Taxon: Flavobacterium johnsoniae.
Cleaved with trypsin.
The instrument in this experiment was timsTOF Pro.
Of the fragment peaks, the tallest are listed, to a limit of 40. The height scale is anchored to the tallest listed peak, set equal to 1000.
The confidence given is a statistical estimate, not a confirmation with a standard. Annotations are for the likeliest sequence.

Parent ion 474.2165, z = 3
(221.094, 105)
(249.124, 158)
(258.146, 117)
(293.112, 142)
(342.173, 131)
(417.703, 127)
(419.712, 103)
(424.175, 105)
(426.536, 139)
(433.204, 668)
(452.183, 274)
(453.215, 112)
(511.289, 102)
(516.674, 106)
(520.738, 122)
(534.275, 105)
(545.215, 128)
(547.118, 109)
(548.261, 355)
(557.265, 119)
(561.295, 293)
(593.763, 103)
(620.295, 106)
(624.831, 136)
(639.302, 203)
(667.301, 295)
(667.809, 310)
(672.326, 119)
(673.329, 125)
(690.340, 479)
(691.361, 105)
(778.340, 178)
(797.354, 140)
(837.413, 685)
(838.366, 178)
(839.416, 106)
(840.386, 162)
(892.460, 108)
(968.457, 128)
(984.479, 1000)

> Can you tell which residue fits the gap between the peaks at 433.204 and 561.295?
The gap amounts to 128.091; the matching residue is lysine (K) at residue mass 128.095.

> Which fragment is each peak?
221.094 is int. GY | 258.146 is int. EK | 293.112 is int. YE | 433.204 is y4 | 548.261 is y9-H2O++ | 557.265 is y9++ | 561.295 is y5 | 667.301 is y11++ | 667.809 is y11++ iso1 | 672.326 is y6-H2O | 690.340 is y6 | 837.413 is y7 | 984.479 is y8

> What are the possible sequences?
SGYEFFEKDGNK, probability 99%

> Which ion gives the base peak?
m/z 984.479 is y8: the last 8 residues (FFEKDGNK), charge 1+.

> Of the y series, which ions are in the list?
y4, y5, y6, y7, y8, y9 and y11.